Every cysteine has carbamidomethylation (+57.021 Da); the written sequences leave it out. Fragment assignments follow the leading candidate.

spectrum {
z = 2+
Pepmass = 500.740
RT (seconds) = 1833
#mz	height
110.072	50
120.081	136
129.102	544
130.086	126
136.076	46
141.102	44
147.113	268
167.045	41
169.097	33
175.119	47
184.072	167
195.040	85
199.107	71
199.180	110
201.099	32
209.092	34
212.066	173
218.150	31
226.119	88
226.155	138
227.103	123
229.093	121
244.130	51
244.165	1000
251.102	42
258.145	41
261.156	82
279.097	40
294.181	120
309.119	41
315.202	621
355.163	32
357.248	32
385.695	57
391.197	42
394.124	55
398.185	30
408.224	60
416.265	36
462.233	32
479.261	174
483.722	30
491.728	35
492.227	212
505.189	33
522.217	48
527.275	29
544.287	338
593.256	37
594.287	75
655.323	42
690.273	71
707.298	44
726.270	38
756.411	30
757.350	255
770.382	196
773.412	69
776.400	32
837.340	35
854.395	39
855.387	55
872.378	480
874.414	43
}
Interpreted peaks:
y1 +K 147.113
y2 +F 294.181
y3 +N 408.224
y4 +A 479.261
y5 +D 594.287
y6 +Y 757.350
y7 +D 872.378
b2 +KD 244.130
b4 +YD 522.217
b5 +A 593.256
b6 +N 707.298
y1-H2O 129.102
y1-NH3 130.086
y3-NH3 391.197
y4-NH3 462.233
b2-H2O 226.119
b2-NH3 227.103
b4-NH3 505.189
b6-NH3 690.273
b7-NH3 837.340
parent-NH3^2 492.227
DYD internal 394.124
immonium F 120.081
immonium Y 136.076
Candidate: KDYDANFK
Posterior probability: 99%
Next best: nothing close
Modified residues: none
Molecular formula: C45H65N11O15
Monoisotopic mass: 999.4662 Da
Matched intensity: 43%
Protein match: Large ribosomal subunit protein mL45 (MRPL45, Q9BRJ2)
Order not fixed by the main ion series: none

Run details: The sample analysed here came from Homo sapiens. Note that fragmentation was by HCD.